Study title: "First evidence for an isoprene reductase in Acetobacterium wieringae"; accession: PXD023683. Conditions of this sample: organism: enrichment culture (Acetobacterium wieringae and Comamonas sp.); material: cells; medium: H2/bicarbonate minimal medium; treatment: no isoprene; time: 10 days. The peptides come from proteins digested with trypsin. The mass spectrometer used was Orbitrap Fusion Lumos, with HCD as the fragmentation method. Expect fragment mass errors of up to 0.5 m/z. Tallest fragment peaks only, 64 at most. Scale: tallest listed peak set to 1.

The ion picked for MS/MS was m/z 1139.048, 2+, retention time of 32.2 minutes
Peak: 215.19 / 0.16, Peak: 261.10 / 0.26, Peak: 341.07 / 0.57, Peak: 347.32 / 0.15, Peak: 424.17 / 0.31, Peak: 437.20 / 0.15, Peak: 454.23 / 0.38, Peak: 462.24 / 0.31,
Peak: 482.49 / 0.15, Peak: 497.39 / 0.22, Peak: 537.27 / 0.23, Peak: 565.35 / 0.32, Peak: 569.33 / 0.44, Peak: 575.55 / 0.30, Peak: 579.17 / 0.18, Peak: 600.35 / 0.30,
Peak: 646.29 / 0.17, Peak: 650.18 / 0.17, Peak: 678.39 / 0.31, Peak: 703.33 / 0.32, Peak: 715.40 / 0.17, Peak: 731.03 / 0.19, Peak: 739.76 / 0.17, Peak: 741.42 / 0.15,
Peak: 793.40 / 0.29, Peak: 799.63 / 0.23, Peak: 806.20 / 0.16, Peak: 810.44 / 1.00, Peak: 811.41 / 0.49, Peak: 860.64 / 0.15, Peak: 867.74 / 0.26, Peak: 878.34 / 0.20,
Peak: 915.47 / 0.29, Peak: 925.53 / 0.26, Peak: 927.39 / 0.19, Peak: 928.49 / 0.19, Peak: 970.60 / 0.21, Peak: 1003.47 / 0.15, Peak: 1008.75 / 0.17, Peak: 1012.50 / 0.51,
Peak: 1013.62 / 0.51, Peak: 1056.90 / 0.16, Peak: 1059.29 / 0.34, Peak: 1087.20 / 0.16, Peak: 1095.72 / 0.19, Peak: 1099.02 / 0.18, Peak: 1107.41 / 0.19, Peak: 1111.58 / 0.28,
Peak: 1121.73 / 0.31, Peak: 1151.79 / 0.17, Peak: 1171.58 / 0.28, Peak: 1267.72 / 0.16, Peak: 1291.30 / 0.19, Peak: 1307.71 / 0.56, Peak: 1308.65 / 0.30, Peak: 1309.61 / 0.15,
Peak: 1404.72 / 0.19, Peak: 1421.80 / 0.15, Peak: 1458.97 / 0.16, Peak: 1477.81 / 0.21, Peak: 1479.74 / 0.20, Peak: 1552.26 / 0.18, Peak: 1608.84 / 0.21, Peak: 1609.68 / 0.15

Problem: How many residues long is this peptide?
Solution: 20 residues in total.

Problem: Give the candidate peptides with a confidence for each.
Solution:
- FLYVM(+15.99)GENPVVSDPDTNHVK (99%)

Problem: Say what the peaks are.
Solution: 810.44 y7; 1307.71 y12; 1012.50 y9; 811.41 y7 M+1; 424.17 b3; 1308.65 y12 M+1; 793.40 y7-NH3; 1111.58 y10; 925.53 y8; 261.10 b2; 497.39 y4; 970.60 b8; 927.39 y17 2+; 1404.72 y13-NH3; 1421.80 y13

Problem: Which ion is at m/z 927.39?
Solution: The signal at m/z 927.39 corresponds to y17 2+, namely the last 17 residues (VMGENPVVSDPDTNHVK), charge 2+.

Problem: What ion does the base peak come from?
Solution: The m/z 810.44 peak is y7, meaning the last 7 residues (PDTNHVK), charge 1+.

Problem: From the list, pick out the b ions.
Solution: b2, b3 and b8.

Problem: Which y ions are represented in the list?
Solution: y4, y7, y8, y9, y10, y12, y13 and y17.